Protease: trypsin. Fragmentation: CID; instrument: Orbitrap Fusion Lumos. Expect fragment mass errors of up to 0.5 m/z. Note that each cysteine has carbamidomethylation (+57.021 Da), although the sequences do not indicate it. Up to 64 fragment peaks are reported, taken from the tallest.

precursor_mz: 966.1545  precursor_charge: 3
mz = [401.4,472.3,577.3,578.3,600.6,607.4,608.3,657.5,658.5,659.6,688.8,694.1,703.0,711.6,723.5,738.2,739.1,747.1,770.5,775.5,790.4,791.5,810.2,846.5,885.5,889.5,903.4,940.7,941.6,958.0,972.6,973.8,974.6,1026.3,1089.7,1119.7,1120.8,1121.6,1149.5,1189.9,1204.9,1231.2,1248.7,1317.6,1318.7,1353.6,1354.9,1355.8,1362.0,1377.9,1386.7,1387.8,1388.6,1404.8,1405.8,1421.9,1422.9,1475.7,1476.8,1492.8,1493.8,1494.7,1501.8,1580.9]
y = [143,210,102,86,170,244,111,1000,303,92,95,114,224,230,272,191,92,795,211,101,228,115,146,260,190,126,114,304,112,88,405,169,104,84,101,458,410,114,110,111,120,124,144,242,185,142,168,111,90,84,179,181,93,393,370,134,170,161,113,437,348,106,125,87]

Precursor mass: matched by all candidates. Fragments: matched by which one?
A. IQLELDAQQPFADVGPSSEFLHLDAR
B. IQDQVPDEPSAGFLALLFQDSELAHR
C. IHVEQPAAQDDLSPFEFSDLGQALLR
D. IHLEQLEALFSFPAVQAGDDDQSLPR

The peptide is IHVEQPAAQDDLSPFEFSDLGQALLR (C).

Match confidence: firm, 99%
Assigned peaks: 401.4 [y3], 472.3 [y4], 600.6 [y5], 607.4 [b5], 608.3 [b5 isotope], 657.5 [y6], 658.5 [y6 isotope], 694.1 [b13-H2O++], 703.0 [b13++], 747.1 [y13++], 770.5 [y7], 775.5 [b7], 790.4 [y14++], 846.5 [b8], 885.5 [y8], 889.5 [b16++], 972.6 [y9], 973.8 [y9 isotope], 1026.3 [y18++], 1119.7 [y10], 1248.7 [y11], 1317.6 [b12], 1318.7 [b12 isotope], 1362.0 [b25++], 1386.7 [b13-H2O], 1387.8 [b13-H2O isotope], 1404.8 [b13], 1405.8 [b13 isotope], 1492.8 [y13], 1493.8 [y13 isotope], 1501.8 [b14]